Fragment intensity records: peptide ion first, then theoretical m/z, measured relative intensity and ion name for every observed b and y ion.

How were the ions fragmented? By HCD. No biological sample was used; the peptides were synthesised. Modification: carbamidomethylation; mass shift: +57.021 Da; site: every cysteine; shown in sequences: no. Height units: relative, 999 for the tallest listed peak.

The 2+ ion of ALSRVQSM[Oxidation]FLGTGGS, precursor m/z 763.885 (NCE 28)
1149.6085: 999 b_10
1036.5244: 629 b_9
655.3886: 599 b_6
378.1619: 491 y_5
518.7659: 478 b_9^2
889.4560: 413 b_8
1206.6300: 330 b_11
321.1405: 292 y_4
445.2317: 290 b_8^2
491.2460: 236 y_6
575.3079: 206 b_10^2
603.8186: 188 b_11^2
220.0928: 174 y_3
527.3300: 153 b_5
742.4206: 145 b_7
654.3425: 135 b_12^2
1307.6776: 132 b_12
428.2616: 121 b_4
638.3144: 115 y_7
163.0713: 113 y_2
711.3639: 89 b_14^2
106.0499: 74 y_1
682.8532: 72 b_13^2
185.1284: 71 b_2
272.1605: 52 b_3
872.3818: 43 y_9
1342.6420: 33 y_13
1364.6991: 31 b_13
371.7140: 20 b_7^2
785.3498: 17 y_8
1255.6100: 11 y_12

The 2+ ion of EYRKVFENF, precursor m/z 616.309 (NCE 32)
952.4887: 999 b_7
823.4461: 642 b_6
676.3777: 572 b_5
533.7695: 525 b_8^2
280.1292: 519 y_2
166.0863: 514 y_1
476.7480: 335 b_7^2
577.3093: 310 b_4
551.7877: 294 y_8^2
449.2143: 216 b_3
1066.5316: 197 b_8
412.2267: 105 b_6^2
939.5047: 93 y_7
409.1718: 70 y_3
556.2402: 40 y_4
783.4036: 36 y_6
338.6925: 24 b_5^2

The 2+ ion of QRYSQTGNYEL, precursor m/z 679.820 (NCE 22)
614.2731: 999 b_10^2
549.7518: 453 b_9^2
1098.4963: 420 b_9
935.4330: 302 b_8
663.3209: 217 b_5
468.2201: 162 b_8^2
261.1445: 141 y_2
764.3686: 138 b_6
285.1670: 114 b_2
424.2078: 95 y_3
132.1019: 86 y_1
696.3199: 86 y_6
821.3900: 59 b_7

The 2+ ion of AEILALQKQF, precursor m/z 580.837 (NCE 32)
201.0870: 999 b_2
314.1711: 564 b_3
422.2398: 340 y_3
734.4196: 284 y_6
498.2922: 256 b_5
498.2979: 256 b_9^2
847.5036: 176 y_7
166.0863: 156 y_1
663.3824: 141 y_5
427.2551: 131 b_4
550.2984: 122 y_4
294.1448: 96 y_2
960.5877: 54 y_8
611.3763: 50 b_6
995.5884: 50 b_9
424.2554: 19 y_7^2
739.4349: 18 b_7
434.2686: 9 b_8^2
867.5298: 7 b_8

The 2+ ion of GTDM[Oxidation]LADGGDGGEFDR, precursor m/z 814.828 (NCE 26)
1095.4337: 999 y_11
1024.3966: 997 y_10
909.3697: 789 y_9
680.2998: 296 y_6
1208.5178: 292 y_12
534.2228: 259 b_5
852.3483: 243 y_8
605.2599: 207 b_6
421.1388: 184 b_4
795.3268: 169 y_7
720.2869: 134 b_7
437.2143: 129 y_3
678.2803: 121 y_13^2
175.1190: 99 y_1
274.1034: 93 b_3
290.1459: 88 y_2
735.7937: 68 y_14^2
1006.3782: 59 b_11
623.2784: 57 y_5
777.3083: 56 b_8
566.2569: 36 y_4
949.3568: 33 b_10
834.3298: 24 b_9
1192.4423: 14 b_13
1355.5532: 11 y_13
1454.5376: 10 b_15
786.3176: 10 y_15^2
1063.3997: 8 b_12
604.7626: 8 y_12^2
159.0764: 7 b_2

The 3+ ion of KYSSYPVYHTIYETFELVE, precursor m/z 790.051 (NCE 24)
1004.9700: 999 b_16^2
1061.5121: 800 b_17^2
247.1288: 286 y_2
866.9145: 255 b_14^2
148.0604: 242 y_1
940.4487: 159 b_15^2
816.3907: 109 b_13^2
1111.0463: 90 b_18^2
360.2129: 32 y_3
988.4775: 30 b_8
629.2930: 27 b_5
489.2555: 19 y_4
1038.9937: 17 y_17^2
751.8694: 17 b_12^2

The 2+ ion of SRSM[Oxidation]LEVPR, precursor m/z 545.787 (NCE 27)
371.2401: 999 y_3
720.3345: 737 b_6
819.4029: 564 b_7
500.2827: 442 y_4
272.1717: 433 y_2
847.4342: 353 y_7
175.1190: 348 y_1
244.1404: 196 b_2
613.3668: 124 y_5
916.4557: 122 b_8
424.2207: 90 y_7^2
502.2713: 73 y_8^2
331.1725: 67 b_3

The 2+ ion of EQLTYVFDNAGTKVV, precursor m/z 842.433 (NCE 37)
258.1085: 999 b_2
345.2496: 206 y_3
950.4942: 173 y_9
371.1925: 150 b_3
1049.5626: 141 y_10
503.3188: 97 y_5
1212.6259: 91 y_11
688.3988: 90 y_7
472.2402: 77 b_4
574.3559: 77 y_6
734.3594: 71 b_13^2
1313.6736: 69 y_12
803.4258: 68 y_8
217.1547: 60 y_2
446.2973: 44 y_4
996.4673: 25 b_8

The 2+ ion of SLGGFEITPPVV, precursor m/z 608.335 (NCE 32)
411.2602: 999 y_4
201.1234: 230 b_2
314.2074: 170 y_3
805.4091: 169 b_8
118.0863: 158 y_1
591.2773: 128 b_6
902.4618: 97 b_9
512.3079: 88 y_5

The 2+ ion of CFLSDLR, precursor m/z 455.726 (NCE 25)
603.3461: 999 y_5
490.2620: 503 y_4
308.1064: 360 b_2
288.2030: 197 y_2
750.4145: 146 y_6
421.1904: 105 b_3
175.1190: 90 y_1
403.2299: 55 y_3
302.1767: 24 y_5^2
623.2494: 12 b_5
375.7109: 8 y_6^2

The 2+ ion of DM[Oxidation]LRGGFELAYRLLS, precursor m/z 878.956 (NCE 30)
821.4427: 999 y_14^2
826.4349: 519 b_14^2
1225.6576: 277 y_11
835.5036: 269 y_7
713.3508: 167 b_12^2
922.4088: 143 b_8
769.8928: 143 b_13^2
747.9250: 140 y_13^2
263.0696: 128 b_2
1106.5299: 96 b_10
651.3824: 67 y_5
722.4196: 65 y_6
553.7686: 59 b_10^2
532.2548: 56 b_4

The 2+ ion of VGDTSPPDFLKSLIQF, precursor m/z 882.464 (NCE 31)
652.8661: 999 y_11^2
1304.7249: 874 y_11
294.1448: 333 y_2
460.2038: 245 b_5
1207.6721: 224 y_10
272.1241: 193 b_3
735.4399: 127 y_6
1470.7838: 114 b_14
1357.6998: 68 b_13
995.5924: 64 y_8
407.2289: 61 y_3
1391.7570: 57 y_12
373.1718: 56 b_4
166.0863: 40 y_1
157.0972: 39 b_2

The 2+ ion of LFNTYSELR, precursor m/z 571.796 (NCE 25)
882.4316: 999 y_7
261.1598: 398 b_2
667.3409: 302 y_5
768.3887: 286 y_6
504.2776: 252 y_4
1029.5000: 125 y_8
375.2027: 96 b_3
288.2030: 65 y_2
515.2536: 65 y_8^2
476.2504: 60 b_4
441.7194: 46 y_7^2
417.2456: 33 y_3
175.1190: 28 y_1
639.3137: 17 b_5
384.6980: 6 y_6^2
726.3457: 4 b_6
334.1741: 1 y_5^2